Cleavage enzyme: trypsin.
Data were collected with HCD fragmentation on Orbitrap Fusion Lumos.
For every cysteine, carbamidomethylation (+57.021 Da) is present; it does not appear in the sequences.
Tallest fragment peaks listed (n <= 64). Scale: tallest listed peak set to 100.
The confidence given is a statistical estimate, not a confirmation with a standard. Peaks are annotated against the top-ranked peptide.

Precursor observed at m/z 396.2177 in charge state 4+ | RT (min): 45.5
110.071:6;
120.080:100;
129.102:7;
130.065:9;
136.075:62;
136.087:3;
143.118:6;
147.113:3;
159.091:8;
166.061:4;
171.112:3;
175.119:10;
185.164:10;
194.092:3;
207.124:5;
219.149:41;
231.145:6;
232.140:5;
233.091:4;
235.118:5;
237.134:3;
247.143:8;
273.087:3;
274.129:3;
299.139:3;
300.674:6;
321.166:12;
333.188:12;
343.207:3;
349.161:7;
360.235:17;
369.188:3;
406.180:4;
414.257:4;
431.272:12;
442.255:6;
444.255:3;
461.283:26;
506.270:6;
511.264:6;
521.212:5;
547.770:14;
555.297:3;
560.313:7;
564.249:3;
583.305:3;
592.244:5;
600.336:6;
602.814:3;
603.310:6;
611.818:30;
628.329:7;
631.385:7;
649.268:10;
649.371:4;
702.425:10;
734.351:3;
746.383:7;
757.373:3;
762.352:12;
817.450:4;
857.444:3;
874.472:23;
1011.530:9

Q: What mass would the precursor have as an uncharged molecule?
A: 1580.842 Da. Working: subtract the proton mass 1.00728 from the m/z, then multiply by 4.

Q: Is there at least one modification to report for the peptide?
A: No modification to report.

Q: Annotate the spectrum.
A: {"147.113": "y_1", "461.283": "y_4", "231.145": "y_4²⁺", "631.385": "y_6", "702.425": "y_7", "817.450": "y_8", "874.472": "y_9", "1011.530": "y_10", "506.270": "y_10²⁺", "583.305": "y_12²⁺", "247.143": "b_2", "611.818": "b_13²⁺", "129.102": "y_1-H2O", "343.207": "y_3-NH3", "444.255": "y_4-NH3", "857.444": "y_9-NH3", "603.310": "y_13-NH3²⁺", "602.814": "b_13-H2O²⁺", "219.149": "a_2", "143.118": "internal IG-CO", "171.112": "internal IG", "207.124": "internal PH-CO", "235.118": "internal PH", "349.161": "internal GGPH", "110.071": "immonium H", "120.080": "immonium F"}

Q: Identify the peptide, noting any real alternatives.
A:
- FVIGGPHGDAGLTGRK (confidence 99%)

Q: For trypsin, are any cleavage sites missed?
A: Uncut after R15; total 1.

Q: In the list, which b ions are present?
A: b2 and b13.

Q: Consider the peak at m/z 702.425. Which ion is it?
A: Peak m/z 702.425 -> y_7: the last 7 residues (AGLTGRK), charge 1+.

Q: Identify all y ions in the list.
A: y1, y4, y6, y7, y8, y9, y10 and y12.